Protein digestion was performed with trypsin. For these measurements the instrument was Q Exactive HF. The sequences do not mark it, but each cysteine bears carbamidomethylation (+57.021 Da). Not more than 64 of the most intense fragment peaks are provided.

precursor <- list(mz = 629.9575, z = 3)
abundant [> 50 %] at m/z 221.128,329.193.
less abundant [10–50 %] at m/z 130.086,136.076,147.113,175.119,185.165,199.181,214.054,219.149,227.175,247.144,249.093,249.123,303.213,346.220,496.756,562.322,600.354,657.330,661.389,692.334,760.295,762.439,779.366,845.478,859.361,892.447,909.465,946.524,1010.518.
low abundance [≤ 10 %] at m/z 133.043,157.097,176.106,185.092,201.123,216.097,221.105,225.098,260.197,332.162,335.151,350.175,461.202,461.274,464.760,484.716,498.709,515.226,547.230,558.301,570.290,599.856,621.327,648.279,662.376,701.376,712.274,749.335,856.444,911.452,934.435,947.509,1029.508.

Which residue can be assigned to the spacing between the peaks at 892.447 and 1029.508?
A residue mass of 137.059, that of histidine (H), matches the observed gap of 137.061.

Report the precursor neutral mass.
(m/z − 1.00728) × 3 = 1886.851 Da.

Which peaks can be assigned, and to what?
136.08: imm Y; 175.12: y1; 216.10: b2; 329.19: y3; 498.71: b8(2+); 515.23: int HDYV; 692.33: y6; 760.30: b6; 779.37: y7; 859.36: b7; 892.45: y8; 1029.51: y9

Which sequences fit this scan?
{"TNEHDYVHISFTDGPR": 0.99}
Another precursor seems to contribute: TFTM(+15.99)TVTNSLK/2 at m/z 629.82, with 147.11: y1; 249.12: b2; 260.20: y2; 461.27: y4; 562.32: y5; 661.39: y6; 762.44: y7; 909.47: y8; 1010.52: y9